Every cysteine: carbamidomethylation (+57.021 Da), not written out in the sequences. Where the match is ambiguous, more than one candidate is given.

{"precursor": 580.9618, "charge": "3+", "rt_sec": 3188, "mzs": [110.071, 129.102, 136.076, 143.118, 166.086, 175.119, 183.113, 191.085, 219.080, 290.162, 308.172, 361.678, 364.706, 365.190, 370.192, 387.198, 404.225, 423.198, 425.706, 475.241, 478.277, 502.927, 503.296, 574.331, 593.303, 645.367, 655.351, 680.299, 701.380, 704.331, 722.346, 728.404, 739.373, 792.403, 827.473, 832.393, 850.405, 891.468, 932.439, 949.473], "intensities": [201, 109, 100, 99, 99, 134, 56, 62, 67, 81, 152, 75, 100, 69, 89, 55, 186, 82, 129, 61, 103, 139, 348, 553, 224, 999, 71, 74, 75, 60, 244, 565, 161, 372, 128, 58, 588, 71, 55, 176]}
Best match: GIHGLDEQVM(ox)AAVQTR (0.99)
Mods: oxidation on M10 | Chemical formula: C72H121N23O25S | Explained intensity: 85% | Bond coverage: 12 of 15
What each peak is:
175.119: y1
404.225: y3
503.296: y4
574.331: y5
645.367: y6
792.403: y7
891.468: y8
308.172: b3
365.190: b4
478.277: b5
593.303: b6
722.346: b7
361.678: b7^2
850.405: b8
425.706: b8^2
949.473: b9
475.241: b9^2
387.198: y3-NH3
728.404: y7-CH4SO
827.473: y8-CH4SO
290.162: b3-H2O
704.331: b7-H2O
832.393: b8-H2O
932.439: b9-NH3
143.118: a2
191.085: internal-M(ox)A-CO
219.080: internal-M(ox)A
423.198: internal-HGLD
110.071: immonium H

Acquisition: Proteins were subjected to digestion with trypsin. MS/MS on Orbitrap Exploris 480, fragmentation by HCD.